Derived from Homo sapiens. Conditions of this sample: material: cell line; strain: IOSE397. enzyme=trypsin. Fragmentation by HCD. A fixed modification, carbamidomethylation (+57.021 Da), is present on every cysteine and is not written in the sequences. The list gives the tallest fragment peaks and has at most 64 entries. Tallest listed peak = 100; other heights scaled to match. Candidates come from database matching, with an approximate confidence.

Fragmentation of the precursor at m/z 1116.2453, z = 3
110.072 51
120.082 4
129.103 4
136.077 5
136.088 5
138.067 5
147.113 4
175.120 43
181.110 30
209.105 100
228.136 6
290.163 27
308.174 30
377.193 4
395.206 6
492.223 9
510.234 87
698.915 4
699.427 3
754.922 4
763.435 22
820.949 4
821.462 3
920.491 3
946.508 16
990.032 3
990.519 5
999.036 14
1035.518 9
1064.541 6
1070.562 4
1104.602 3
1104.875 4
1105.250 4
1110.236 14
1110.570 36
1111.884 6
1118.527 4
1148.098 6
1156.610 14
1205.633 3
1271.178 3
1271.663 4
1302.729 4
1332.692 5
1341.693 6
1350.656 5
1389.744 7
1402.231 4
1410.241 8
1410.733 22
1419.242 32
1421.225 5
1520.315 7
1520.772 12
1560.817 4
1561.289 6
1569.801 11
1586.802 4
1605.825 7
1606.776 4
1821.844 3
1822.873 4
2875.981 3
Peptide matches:
  HAVSDPSILDSLDLNEDEREVLINNINRR [strong, 90%]
PTMs: none; Share of listed intensity explained: 80%; Cleavages seen: 13 of 28; Source protein: Eukaryotic translation initiation factor 2 subunit 1 (EIF2S1, P05198); Location: 155-183; Species: Homo sapiens; Neutral mass: 3345.714 Da; Order taken from the database: P6-L9, S11-D13, L14-E16, R19-E20, V21-R28
Peak labels:
110.072 51 = imm(H)
120.082 4 = ?
129.103 4 = ?
136.077 5 = ?
136.088 5 = ?
138.067 5 = ?
147.113 4 = ?
175.120 43 = y1
181.110 30 = a2
209.105 100 = b2
228.136 6 = internal LN
290.163 27 = b3-H2O
308.174 30 = b3
377.193 4 = b4-H2O
395.206 6 = b4
492.223 9 = b5-H2O
510.234 87 = b5
698.915 4 = y11++
699.427 3 = ?
754.922 4 = y12-NH3++
763.435 22 = y12++
820.949 4 = y13++
821.462 3 = ?
920.491 3 = b9
946.508 16 = ?
990.032 3 = y16-H2O++
990.519 5 = y16-NH3++
999.036 14 = y16++
1035.518 9 = b10
1064.541 6 = ?
1070.562 4 = y28+++
1104.602 3 = ?
1104.875 4 = ?
1105.250 4 = ?
1110.236 14 = precursor-H2O+++
1110.570 36 = precursor-NH3+++
1111.884 6 = ?
1118.527 4 = b20++
1148.098 6 = y19-NH3++
1156.610 14 = y19++
1205.633 3 = ?
1271.178 3 = ?
1271.663 4 = ?
1302.729 4 = ?
1332.692 5 = ?
1341.693 6 = ?
1350.656 5 = b13
1389.744 7 = ?
1402.231 4 = ?
1410.241 8 = y24-H2O++
1410.733 22 = y24-NH3++
1419.242 32 = y24++
1421.225 5 = ?
1520.315 7 = ?
1520.772 12 = ?
1560.817 4 = y27-H2O++
1561.289 6 = y27-NH3++
1569.801 11 = y27++
1586.802 4 = b28++
1605.825 7 = ?
1606.776 4 = ?
1821.844 3 = ?
1822.873 4 = ?
2875.981 3 = ?